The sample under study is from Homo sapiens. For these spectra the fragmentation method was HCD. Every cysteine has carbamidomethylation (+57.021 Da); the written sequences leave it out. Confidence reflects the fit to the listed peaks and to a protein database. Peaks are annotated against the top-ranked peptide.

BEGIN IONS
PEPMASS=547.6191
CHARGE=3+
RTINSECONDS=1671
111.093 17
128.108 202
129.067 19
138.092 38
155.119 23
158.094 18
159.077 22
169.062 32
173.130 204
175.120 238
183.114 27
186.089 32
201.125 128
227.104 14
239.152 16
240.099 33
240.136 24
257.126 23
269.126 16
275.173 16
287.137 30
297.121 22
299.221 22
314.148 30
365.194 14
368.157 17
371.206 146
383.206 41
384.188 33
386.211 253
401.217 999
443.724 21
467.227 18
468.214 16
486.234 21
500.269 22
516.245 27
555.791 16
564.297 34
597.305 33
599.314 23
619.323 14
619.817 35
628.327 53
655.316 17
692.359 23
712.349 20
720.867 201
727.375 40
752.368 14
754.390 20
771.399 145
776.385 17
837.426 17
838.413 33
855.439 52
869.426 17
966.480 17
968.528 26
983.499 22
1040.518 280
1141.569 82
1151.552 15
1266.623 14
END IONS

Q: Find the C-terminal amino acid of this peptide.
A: Arginine [R].

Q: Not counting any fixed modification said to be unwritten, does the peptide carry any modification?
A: No, none to report.

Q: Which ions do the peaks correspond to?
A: y(1)-NH3 at 158.094 | int TG at 159.077 | a(2) at 173.130 | y(1) at 175.120 | b(2)-H2O at 183.114 | int GQ at 186.089 | b(2) at 201.125 | int PE at 227.104 | b(3)-H2O at 240.136 | int QQ at 257.126 | y(2)-NH3 at 287.137 | int GQQ at 314.148 | int DVR at 371.206 | y(3)-H2O at 383.206 | y(3)-NH3 at 384.188 | y(3) at 401.217 | y(7)^2 at 443.724 | int DVRD at 486.234 | y(8)^2 at 500.269 | y(4) at 516.245 | y(9)^2 at 564.297 | y(10)-H2O^2 at 619.323 | y(10)-NH3^2 at 619.817 | y(10)^2 at 628.327 | y(5)-NH3 at 655.316 | y(11)^2 at 692.359 | y(12)-NH3^2 at 712.349 | y(12)^2 at 720.867 | y(6)-NH3 at 754.390 | y(13)^2 at 771.399

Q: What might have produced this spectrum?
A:
* VTGQQQLDVRDPER - 99%

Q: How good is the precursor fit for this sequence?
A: Theoretical m/z = 547.6165, thus error = +4.7 ppm.

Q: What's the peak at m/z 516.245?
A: The ion y(4) accounts for m/z 516.245: the last 4 residues (DPER), charge 1+.